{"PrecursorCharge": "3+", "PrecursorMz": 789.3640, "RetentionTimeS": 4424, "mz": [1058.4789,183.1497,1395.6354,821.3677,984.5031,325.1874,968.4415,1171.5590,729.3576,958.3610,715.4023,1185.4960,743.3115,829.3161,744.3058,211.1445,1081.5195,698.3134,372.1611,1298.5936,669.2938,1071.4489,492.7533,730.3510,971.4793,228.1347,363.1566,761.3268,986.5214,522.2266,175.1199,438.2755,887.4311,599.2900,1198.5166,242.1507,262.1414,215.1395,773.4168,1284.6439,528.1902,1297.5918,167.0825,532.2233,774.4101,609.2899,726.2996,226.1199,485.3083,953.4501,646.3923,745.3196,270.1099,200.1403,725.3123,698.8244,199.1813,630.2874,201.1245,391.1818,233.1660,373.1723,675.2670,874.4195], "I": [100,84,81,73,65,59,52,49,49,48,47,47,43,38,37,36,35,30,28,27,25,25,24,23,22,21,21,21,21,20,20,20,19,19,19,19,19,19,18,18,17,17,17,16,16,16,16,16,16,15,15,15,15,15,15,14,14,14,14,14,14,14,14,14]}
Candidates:
- QMSANQTPIPLNIEC[Carbamidomethyl]FMEDK 0.90
Elemental formula: C100H160N26O34S3
Cleavages seen: 12 of 19
Observed mass: 2365.070 Da
Stretches of unproven order: Q1-N5, Q6-T7, P8-I9, D19-K20
Fragment assignments: y2 at 262.1414; int PLN at 325.1874; y3-H2O at 373.1723; y3 at 391.1818; int IPLN at 438.2755; y4 at 522.2266; b5 at 532.2233; y5 at 669.2938; y11^2 at 698.3134; b7-H2O at 743.3115; b7-NH3 at 744.3058; b7 at 761.3268; y6 at 829.3161; b9-H2O at 953.4501; y7 at 958.3610; b9 at 971.4793; y8 at 1071.4489; y9 at 1185.4960; y10 at 1298.5936; y11 at 1395.6354
Likely co-fragmented peptide: DRETGAVVDDLIIFPDDAEFK [z=3] - y5 at 609.2899; b6 at 630.2874; b7 at 729.3576; y7 at 821.3677; y8 at 968.4415; b10 at 1058.4789; y9 at 1081.5195; b11 at 1171.5590; b12 at 1284.6439

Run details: The proteins had been digested by trypsin. MS2 fragmentation method: HCD.